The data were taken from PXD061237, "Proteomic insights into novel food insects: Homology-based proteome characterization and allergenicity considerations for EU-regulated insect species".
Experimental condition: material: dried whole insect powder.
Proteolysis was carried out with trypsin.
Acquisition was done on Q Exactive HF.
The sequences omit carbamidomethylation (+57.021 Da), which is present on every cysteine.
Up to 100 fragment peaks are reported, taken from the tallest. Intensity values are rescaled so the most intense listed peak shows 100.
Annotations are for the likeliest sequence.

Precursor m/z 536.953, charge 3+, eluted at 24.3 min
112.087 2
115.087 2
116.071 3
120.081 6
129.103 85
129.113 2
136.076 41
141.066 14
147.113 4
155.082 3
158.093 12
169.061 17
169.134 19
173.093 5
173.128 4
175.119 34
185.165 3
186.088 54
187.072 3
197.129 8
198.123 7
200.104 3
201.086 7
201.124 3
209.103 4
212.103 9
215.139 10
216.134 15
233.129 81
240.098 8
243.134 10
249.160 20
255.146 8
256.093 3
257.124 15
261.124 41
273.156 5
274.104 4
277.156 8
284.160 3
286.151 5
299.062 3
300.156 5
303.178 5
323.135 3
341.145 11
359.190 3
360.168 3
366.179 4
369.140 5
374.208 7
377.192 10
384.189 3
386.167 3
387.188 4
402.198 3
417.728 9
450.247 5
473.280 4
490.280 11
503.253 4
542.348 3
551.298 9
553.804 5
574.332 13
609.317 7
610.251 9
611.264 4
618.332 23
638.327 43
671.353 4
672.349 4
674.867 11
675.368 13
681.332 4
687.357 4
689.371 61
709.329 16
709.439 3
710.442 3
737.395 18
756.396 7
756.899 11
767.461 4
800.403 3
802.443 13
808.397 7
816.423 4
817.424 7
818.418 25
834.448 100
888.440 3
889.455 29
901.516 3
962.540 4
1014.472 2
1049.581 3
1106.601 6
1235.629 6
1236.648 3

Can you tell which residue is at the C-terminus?
R (arginine).

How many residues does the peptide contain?
14 residues long.

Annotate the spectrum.
175.119 is y1+ | 303.178 is y2+ | 450.247 is y3+ | 551.298 is y4+ | 638.327 is y5+ | 737.395 is y6+ | 834.448 is y7+ | 417.728 is y7++ | 962.540 is y8+ | 1049.581 is y9+ | 1106.601 is y10+ | 553.804 is y10++ | 1235.629 is y11+ | 674.867 is y12++ | 756.396 is y13++ | 261.124 is b2+ | 374.208 is b3+ | 503.253 is b4+ | 158.093 is y1-NH3+ | 286.151 is y2-NH3+ | 817.424 is y7-NH3+ | 609.317 is y11-H2O++ | 233.129 is a2+ | 169.061 is internal EG-H2O | 169.134 is internal PV-CO | 187.072 is internal EG | 197.129 is internal PV | 198.123 is internal SK-H2O | 215.139 is internal LE-CO | 216.134 is internal SK | 243.134 is internal LE | 249.160 is internal YL-CO | 255.146 is internal GSK-H2O | 256.093 is internal EGS-H2O | 273.156 is internal GSK | 274.104 is internal EGS | 277.156 is internal YL | 284.160 is internal PVS | 300.156 is internal LEG | 387.188 is internal LEGS | 402.198 is internal EGSK | 112.087 is R-NH3 immonium | 120.081 is F immonium | 129.113 is R immonium | 136.076 is Y immonium | 675.368 is y12++ M+1 | 756.899 is y13++ M+1

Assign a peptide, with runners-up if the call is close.
PYLEGSKPVSTFQR
ID confidence: secure

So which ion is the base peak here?
m/z 834.448: y7+, the last 7 residues (PVSTFQR), charge 1+.